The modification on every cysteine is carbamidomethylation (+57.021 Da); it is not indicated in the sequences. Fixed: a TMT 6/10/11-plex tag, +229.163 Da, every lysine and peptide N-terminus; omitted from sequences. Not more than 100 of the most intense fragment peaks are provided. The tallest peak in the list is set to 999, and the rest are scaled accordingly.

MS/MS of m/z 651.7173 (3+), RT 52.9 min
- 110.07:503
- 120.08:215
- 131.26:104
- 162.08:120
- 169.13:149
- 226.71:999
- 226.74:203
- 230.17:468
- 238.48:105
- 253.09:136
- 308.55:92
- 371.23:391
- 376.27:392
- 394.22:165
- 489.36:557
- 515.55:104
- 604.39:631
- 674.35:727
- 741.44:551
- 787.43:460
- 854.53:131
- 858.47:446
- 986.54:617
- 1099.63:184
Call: SIEDLAQLIHDLK, probability 0.99
Mods: only the fixed ones; Explained intensity: 73%; Cleavages seen: 9 of 12; Specificity: one end was not made by the enzyme; Order not shown by the fragments: S1-D4
Marked peaks:
b(4)	674.35
y(3)	604.39
b(7)	986.54
y(2)	489.36
y(4)	741.44
H immonium	110.07
intact tag	230.17
b(5)	787.43
b(6)	858.47
y(1)	376.27
y(4)^2	371.23
b(8)	1099.63
int(HD)	253.09
y(5)	854.53

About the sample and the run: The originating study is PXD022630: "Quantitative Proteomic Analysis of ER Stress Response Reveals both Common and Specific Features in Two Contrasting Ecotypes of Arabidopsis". Taxon: Arabidopsis thaliana. Sample conditions: material: whole seedlings. Digestion of the proteins employed trypsin. Acquired on Q Exactive with HCD.